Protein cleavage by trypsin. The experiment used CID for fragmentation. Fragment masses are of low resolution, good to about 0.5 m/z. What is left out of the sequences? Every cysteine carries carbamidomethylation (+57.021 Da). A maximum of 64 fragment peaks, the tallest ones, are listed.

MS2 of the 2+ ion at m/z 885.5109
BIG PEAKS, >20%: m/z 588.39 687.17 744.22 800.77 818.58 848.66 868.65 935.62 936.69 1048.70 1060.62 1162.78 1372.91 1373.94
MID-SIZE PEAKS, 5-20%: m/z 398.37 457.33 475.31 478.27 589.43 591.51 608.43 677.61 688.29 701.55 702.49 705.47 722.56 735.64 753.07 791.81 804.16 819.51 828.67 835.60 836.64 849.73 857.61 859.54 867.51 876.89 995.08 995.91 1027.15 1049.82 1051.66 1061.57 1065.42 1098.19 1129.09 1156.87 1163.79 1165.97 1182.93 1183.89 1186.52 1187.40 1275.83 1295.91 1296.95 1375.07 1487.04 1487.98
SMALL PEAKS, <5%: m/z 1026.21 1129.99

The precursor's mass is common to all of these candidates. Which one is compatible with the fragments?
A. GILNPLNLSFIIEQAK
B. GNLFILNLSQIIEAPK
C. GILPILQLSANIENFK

A, peptide GILNPLNLSFIIEQAK.

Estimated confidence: very high
Peak annotations:
475.31 → y4
588.39 → y5
701.55 → y6
848.66 → y7
935.62 → y8
1048.70 → y9
1162.78 → y10
1275.83 → y11
1372.91 → y12
687.17 → y12^2
1487.04 → y13
744.22 → y13^2
800.77 → y14^2
398.37 → b4
608.43 → b6
722.56 → b7
835.60 → b8
1182.93 → b11
1295.91 → b12
457.33 → y4-18
478.27 → b5-17
591.51 → b6-17
705.47 → b7-17
818.58 → b8-17
1051.66 → b10-18
589.43 → y5 iso1
702.49 → y6 iso1
819.51 → b8-17 iso1
836.64 → b8 iso1
849.73 → y7 iso1
936.69 → y8 iso1
1049.82 → y9 iso1
1163.79 → y10 iso1
1183.89 → b11 iso1
1296.95 → b12 iso1
1373.94 → y12 iso1
1487.98 → y13 iso1